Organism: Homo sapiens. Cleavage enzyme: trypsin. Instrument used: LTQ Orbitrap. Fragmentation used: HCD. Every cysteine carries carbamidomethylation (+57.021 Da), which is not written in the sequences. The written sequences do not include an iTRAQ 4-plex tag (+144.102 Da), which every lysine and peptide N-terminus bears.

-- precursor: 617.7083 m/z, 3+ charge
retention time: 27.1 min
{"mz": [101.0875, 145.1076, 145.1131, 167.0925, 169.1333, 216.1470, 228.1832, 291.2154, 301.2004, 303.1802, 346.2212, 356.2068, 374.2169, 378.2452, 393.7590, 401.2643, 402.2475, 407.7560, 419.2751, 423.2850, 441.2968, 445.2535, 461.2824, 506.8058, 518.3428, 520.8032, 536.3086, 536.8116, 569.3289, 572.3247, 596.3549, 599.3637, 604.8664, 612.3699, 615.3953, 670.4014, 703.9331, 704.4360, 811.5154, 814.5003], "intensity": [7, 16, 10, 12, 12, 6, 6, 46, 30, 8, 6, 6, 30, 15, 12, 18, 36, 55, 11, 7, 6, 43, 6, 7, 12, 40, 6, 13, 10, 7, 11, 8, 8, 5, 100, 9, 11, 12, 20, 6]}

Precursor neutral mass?
The neutral mass is 1850.103 Da, from (m/z − 1.00728) × 3.

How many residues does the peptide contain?
The peptide is 14 residues long.

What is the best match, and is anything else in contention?
ASAAPKPEPVPVQK
ID confidence: very strong

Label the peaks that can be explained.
{"y4": 615.3953, "b6(2+)": 407.7560, "y1": 291.2154, "b4": 445.2535, "b8(2+)": 520.8032, "y2-17": 402.2475, "b3": 374.2169, "y6": 811.5154, "y2-18": 401.2643, "y3": 518.3428, "y10(2+)+i": 704.4360, "y2": 419.2751, "int PKPE": 596.3549, "y10(2+)": 703.9331, "b9(2+)": 569.3289, "b2": 303.1802, "a3": 346.2212, "b3-18": 356.2068, "b1": 216.1470, "int APK": 441.2968, "b6": 814.5003}

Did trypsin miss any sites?
No.

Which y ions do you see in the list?
y1, y2, y3, y4, y6 and y10.

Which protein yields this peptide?
PDZ and LIM domain protein 5 (PDLIM5, Q96HC4), residues 84 to 97.

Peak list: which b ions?
b1, b2, b3, b4, b6, b8 and b9.